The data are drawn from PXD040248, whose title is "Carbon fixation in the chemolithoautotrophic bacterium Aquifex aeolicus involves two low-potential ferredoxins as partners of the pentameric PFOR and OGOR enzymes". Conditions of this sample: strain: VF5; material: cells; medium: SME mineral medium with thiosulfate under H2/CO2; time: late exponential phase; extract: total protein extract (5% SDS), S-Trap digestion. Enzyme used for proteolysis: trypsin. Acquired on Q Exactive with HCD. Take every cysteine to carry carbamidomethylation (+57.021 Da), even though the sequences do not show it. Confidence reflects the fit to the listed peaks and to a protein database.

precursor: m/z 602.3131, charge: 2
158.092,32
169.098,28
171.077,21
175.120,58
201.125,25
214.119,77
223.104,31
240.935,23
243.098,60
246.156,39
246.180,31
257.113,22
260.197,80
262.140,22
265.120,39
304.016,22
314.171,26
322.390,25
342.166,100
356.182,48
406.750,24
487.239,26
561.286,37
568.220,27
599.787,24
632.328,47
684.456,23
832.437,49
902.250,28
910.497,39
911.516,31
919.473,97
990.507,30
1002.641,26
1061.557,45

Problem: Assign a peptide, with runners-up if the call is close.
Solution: AAAASSLAVAEDK
Chance of being right: 0.99

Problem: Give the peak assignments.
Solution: y9 919.473; b3 214.119; y8 832.437; y6 632.328; y11 1061.557; y5 561.286; y10 990.507; y10-NH3^2 487.239; y2 262.140

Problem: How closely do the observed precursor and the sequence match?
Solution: Taking 602.3144 as the calculated m/z, the error equals -2.2 ppm.

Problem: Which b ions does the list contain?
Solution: b3.

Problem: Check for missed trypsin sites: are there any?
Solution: No missed cleavages.